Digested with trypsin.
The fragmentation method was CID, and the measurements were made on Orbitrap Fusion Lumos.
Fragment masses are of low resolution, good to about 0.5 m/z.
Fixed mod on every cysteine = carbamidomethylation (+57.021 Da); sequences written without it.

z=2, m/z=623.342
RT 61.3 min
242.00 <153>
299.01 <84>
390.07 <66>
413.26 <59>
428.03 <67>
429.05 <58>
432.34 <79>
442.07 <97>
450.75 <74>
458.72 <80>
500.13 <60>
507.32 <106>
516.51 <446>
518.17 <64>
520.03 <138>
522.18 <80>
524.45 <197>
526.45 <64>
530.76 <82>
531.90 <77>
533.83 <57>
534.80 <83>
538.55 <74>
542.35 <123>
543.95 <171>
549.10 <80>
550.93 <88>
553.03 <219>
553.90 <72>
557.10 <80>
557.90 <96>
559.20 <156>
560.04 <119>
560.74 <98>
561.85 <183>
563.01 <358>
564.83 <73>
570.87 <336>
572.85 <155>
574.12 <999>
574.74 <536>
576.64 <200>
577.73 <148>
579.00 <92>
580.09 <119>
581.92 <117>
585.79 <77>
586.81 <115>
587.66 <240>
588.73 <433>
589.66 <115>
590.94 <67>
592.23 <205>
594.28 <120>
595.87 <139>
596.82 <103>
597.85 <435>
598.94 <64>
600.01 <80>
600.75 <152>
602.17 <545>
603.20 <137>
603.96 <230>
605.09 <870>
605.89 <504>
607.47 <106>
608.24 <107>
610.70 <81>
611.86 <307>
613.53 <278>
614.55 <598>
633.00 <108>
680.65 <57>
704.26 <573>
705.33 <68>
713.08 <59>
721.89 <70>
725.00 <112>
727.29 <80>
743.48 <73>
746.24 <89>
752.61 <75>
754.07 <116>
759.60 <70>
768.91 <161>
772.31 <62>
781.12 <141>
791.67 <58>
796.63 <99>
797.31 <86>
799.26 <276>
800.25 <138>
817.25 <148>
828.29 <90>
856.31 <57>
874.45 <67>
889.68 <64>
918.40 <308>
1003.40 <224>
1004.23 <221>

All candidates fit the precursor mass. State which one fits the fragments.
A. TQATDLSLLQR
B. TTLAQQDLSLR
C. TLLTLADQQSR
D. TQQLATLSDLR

TLLTLADQQSR, option C. The counts of b and y ions that match are 1 for A, 3 for B, 12 for C and 4 for D.

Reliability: firm, 99%
Fragment matches: 614.55 [p-18^2+], 704.26 [y6], 516.51 [y9^2+], 918.40 [y8], 572.85 [y10^2+], 817.25 [y7], 542.35 [b5], 705.33 [y6 iso1], 390.07 [y3], 518.17 [y4], 500.13 [y4-18], 856.31 [b8]